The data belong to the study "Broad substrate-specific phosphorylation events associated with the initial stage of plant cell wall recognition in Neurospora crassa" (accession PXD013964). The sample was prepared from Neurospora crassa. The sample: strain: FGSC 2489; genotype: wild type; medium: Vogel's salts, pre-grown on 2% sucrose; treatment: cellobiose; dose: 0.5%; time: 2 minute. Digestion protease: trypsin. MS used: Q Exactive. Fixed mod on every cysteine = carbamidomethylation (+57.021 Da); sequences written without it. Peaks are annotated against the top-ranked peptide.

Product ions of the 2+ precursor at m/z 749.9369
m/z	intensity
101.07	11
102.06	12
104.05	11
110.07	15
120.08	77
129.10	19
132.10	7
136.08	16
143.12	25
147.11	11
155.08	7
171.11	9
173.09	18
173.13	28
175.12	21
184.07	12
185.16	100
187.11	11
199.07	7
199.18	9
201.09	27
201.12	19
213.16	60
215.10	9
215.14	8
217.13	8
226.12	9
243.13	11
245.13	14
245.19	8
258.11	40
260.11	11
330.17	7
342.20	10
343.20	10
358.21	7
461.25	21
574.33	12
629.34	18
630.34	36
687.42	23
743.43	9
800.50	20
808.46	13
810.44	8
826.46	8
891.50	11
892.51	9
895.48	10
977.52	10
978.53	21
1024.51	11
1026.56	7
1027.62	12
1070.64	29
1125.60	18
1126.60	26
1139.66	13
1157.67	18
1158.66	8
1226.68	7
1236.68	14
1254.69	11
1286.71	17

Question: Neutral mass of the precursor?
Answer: It comes to 1497.859 Da, via (m/z − 1.00728) × 2.

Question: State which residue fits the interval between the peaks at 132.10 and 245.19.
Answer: A difference of 113.09 is observed; it matches leucine or isoleucine (L/I), residue mass 113.08.

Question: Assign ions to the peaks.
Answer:
185.16,a2
120.08,imm(F)
213.16,b2
1070.64,y9
1157.67,y10
1286.71,y11
1236.68,b11-18
1139.66,y10-18
102.06,imm(E)
1254.69,b11
101.07,imm(Q)
342.20,b3
245.19,y2
810.44,b7
132.10,y1
358.21,internal-PFL
330.17,internal-LES

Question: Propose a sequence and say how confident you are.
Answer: VLESPQRPFLSIL, 0.99

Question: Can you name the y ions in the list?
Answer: y1, y2, y9, y10 and y11.

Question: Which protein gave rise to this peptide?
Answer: Phosphoglycerate kinase (pgk-1, P38667), residues 200 to 212.

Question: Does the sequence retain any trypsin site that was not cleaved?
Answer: None present.